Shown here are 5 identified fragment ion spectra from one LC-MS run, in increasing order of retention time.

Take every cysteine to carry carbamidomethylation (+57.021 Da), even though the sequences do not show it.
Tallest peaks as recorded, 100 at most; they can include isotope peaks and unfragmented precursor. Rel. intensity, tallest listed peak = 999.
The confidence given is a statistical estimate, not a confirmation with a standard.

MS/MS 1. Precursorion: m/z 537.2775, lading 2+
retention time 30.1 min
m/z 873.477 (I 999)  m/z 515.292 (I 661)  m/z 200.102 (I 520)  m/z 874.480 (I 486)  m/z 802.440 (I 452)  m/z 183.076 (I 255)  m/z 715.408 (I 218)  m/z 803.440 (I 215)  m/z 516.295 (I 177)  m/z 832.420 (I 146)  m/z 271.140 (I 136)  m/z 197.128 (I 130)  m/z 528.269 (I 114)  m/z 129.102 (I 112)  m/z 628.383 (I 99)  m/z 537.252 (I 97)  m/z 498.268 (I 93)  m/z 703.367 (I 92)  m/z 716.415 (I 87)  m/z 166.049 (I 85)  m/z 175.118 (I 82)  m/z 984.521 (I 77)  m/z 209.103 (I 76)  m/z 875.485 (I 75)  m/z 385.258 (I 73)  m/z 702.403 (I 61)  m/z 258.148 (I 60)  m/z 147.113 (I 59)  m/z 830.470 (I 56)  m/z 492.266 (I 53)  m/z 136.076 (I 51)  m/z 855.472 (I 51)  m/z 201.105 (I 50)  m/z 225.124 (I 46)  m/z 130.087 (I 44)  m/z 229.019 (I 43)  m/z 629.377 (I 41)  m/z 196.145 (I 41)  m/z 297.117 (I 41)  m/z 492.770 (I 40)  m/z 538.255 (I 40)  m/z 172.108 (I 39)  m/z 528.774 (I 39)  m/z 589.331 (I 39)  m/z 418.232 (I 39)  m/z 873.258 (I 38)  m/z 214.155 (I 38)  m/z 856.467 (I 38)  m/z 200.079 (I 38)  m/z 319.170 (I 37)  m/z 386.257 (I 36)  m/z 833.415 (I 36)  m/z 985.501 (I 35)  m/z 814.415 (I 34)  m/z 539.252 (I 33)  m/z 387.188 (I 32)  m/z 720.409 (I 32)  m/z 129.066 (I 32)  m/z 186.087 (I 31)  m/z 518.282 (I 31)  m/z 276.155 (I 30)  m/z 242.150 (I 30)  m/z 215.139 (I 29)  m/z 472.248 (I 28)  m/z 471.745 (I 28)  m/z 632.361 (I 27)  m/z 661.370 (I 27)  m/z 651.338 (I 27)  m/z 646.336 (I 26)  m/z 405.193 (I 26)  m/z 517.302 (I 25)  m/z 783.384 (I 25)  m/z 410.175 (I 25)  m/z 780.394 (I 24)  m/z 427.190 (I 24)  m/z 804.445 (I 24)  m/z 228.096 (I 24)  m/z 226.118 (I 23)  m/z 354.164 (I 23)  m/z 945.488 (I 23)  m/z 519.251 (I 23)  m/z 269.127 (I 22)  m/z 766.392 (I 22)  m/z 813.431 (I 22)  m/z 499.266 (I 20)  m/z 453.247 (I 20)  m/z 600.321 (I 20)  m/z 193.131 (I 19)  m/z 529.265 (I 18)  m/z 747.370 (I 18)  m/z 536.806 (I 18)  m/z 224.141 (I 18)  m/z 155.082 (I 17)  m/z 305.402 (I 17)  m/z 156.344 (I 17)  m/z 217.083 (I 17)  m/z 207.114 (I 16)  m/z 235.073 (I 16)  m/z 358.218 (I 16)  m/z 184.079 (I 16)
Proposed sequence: QLEGQLEEK 90%
Share of listed intensity explained: 14%
Source protein: Liprin-alpha-4 (PPFIA4, O75335)
Interpreted peaks:
147.113 → y1
276.155 → y2
405.193 → y3
518.282 → y4
646.336 → y5
703.367 → y6
832.420 → y7
945.488 → y8
242.150 → b2
129.102 → y1-18
130.087 → y1-17
258.148 → y2-18
387.188 → y3-18
224.141 → b2-18
225.124 → b2-17
354.164 → b3-17
539.252 → b5-17
651.338 → b6-18
780.394 → b7-18
214.155 → a2
528.269 → prec-18^2+
528.774 → prec-18^2+ M+1
Probably co-isolated: AQASSIPVGSR, 2+, precursor 536.79. Ions: y1 175.118, b2 200.102, b3 271.140, y3 319.170, y5 515.292, y7 715.408, y8 802.440, y9 873.477

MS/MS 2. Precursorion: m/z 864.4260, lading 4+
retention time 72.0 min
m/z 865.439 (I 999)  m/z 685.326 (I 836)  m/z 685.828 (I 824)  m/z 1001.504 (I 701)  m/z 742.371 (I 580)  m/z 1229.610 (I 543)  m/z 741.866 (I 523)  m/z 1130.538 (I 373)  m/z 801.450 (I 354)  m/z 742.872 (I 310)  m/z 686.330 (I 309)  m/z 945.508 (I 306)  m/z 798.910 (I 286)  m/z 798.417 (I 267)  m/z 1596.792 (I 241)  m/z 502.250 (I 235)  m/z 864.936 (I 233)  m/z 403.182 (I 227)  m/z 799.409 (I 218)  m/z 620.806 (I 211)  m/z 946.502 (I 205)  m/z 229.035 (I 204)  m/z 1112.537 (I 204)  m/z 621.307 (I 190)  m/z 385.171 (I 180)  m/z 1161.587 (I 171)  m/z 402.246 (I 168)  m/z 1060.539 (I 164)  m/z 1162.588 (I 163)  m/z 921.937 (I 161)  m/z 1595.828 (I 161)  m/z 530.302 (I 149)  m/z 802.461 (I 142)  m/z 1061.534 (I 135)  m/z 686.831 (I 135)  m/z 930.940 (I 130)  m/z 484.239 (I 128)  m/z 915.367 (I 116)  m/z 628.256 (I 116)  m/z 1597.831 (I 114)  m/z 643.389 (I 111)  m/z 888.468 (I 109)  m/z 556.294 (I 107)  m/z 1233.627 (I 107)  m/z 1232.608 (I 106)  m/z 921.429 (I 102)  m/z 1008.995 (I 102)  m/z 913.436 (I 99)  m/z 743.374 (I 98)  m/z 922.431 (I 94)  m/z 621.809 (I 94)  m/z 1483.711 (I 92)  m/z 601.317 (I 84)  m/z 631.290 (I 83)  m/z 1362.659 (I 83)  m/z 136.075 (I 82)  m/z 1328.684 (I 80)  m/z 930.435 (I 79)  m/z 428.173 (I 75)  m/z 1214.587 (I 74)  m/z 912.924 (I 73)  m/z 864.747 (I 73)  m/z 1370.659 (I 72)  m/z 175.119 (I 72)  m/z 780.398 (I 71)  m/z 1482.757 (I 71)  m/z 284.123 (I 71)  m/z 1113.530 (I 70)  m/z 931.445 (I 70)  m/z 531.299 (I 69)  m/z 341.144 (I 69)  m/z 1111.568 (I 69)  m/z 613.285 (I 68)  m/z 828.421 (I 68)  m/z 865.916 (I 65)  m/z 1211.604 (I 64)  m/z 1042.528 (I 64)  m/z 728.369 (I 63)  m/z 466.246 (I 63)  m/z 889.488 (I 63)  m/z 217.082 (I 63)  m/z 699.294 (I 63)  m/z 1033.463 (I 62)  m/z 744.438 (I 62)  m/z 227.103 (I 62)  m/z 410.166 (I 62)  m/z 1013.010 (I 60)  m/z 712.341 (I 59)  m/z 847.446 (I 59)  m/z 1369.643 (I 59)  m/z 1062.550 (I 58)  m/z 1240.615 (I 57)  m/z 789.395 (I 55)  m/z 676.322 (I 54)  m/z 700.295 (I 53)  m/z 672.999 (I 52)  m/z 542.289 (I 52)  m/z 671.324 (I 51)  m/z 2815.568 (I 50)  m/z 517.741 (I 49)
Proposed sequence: RLPHNATTGYEELLPEGGSAEATDGSGTLQGGLR 90%
Share of listed intensity explained: 52%
Source protein: Protein bassoon (BSN, Q9UPA5)
Interpreted peaks:
175.119 → y1
402.246 → y4
530.302 → y5
643.389 → y6
744.438 → y7
801.450 → y8
945.508 → y10
1060.539 → y11
1161.587 → y12
1232.608 → y13
930.435 → y20^2+
1111.568 → b10
556.294 → b10^2+
1240.615 → b11
620.806 → b11^2+
1369.643 → b12
685.326 → b12^2+
1482.757 → b13
741.866 → b13^2+
1595.828 → b14
798.417 → b14^2+
1042.528 → y11-18
921.429 → y20-18^2+
921.937 → y20-17^2+
601.317 → b5-17
466.246 → b9-17^2+
676.322 → b12-18^2+
789.395 → b14-18^2+
217.082 → internal TD
227.103 → internal PE
284.123 → internal PEG
341.144 → internal PEGG
136.075 → immonium Y
621.307 → b11^2+ M+1
621.809 → b11^2+ M+2
685.828 → b12^2+ M+1
686.330 → b12^2+ M+2
686.831 → b12^2+ M+3
742.371 → b13^2+ M+1
742.872 → b13^2+ M+2
743.374 → b13^2+ M+3
802.461 → y8 M+1
922.431 → y20-17^2+ M+1
930.940 → y20^2+ M+1
931.445 → y20^2+ M+2
1061.534 → y11 M+1
1162.588 → y12 M+1

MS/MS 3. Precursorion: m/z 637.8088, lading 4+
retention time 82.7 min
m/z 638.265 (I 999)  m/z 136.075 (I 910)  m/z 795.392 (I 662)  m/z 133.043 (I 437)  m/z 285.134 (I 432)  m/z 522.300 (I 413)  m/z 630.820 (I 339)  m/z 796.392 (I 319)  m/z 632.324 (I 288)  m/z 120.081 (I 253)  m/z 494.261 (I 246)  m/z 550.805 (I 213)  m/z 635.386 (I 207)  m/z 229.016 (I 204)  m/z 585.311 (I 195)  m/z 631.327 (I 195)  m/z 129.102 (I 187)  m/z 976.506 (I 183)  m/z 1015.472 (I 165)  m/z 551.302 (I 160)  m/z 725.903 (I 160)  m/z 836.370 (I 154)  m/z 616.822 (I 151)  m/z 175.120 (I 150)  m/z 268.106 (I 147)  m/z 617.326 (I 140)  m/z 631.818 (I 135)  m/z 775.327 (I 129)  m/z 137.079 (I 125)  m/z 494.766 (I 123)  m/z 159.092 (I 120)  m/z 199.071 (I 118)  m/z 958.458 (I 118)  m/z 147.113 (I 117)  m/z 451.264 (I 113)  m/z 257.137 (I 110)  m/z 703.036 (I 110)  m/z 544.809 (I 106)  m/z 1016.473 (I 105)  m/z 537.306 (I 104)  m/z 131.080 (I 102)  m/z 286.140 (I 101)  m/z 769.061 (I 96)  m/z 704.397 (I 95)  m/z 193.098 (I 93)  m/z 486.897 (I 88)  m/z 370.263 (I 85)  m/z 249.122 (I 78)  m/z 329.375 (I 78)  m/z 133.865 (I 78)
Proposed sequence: FHPNLLHQICLCGYYENLEK 90%
Share of listed intensity explained: 54%
Source protein: Rap guanine nucleotide exchange factor 4 (RAPGEF4, Q8WZA2)
Interpreted peaks:
147.113 → y1
632.324 → y5
795.392 → y6
958.458 → y7
1015.472 → y8
285.134 → b2
494.261 → b8^2+
550.805 → b9^2+
630.820 → b10^2+
129.102 → y1-18
257.137 → a2
120.081 → immonium F
133.043 → immonium C(cam)
136.075 → immonium Y
137.079 → immonium Y M+1
286.140 → b2 M+1
494.766 → b8^2+ M+1
551.302 → b9^2+ M+1
631.327 → b10^2+ M+1
796.392 → y6 M+1
1016.473 → y8 M+1

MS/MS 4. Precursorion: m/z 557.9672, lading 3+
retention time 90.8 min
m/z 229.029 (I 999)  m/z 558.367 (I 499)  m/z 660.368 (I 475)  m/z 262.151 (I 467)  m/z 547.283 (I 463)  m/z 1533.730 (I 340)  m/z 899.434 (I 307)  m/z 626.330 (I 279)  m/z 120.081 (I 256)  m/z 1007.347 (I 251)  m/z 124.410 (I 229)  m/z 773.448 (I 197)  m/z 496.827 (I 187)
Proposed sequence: SRPDGILCILGIDSR 90%
Share of listed intensity explained: 44%
Source protein: Dynein axonemal assembly factor 9 (DNAAF9, Q5TEA3)
Interpreted peaks:
262.151 → y2
547.283 → y5
660.368 → y6
773.448 → y7
626.330 → b6
899.434 → b8

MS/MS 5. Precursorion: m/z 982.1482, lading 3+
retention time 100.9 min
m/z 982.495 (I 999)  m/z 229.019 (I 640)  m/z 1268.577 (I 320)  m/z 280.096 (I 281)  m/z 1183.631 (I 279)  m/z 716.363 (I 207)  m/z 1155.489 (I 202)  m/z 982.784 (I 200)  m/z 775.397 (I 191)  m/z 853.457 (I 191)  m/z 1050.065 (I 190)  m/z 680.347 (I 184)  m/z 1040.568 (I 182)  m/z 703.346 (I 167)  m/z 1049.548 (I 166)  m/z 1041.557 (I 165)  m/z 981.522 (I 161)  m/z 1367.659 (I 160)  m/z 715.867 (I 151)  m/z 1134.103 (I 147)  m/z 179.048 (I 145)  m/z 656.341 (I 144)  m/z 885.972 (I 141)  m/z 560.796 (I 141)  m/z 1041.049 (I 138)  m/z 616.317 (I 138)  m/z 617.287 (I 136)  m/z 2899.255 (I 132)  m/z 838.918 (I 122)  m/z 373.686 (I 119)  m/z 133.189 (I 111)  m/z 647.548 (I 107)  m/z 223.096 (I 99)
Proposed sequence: RDPQELLHNQQAFVIEFFDEDTPR 90%
Share of listed intensity explained: 24%
Source protein: Centrosomal protein of 170 kDa protein B (CEP170B, Q9Y4F5)
Interpreted peaks:
617.287 → y5
1155.489 → y9
1268.577 → y10
1367.659 → y11
616.317 → b10^2+
680.347 → b11^2+
715.867 → b12^2+
838.918 → b14^2+
716.363 → b12^2+ M+1

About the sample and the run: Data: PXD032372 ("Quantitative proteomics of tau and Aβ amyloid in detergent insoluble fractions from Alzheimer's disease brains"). The sample derives from Homo sapiens. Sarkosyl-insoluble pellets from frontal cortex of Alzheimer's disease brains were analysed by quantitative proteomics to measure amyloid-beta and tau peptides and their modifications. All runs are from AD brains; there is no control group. Recorded for this sample: material: frontal cortex; clinical group: Alzheimer's disease. Digestion was done with trypsin. Precursors were fragmented using HCD; instrument: Orbitrap Eclipse.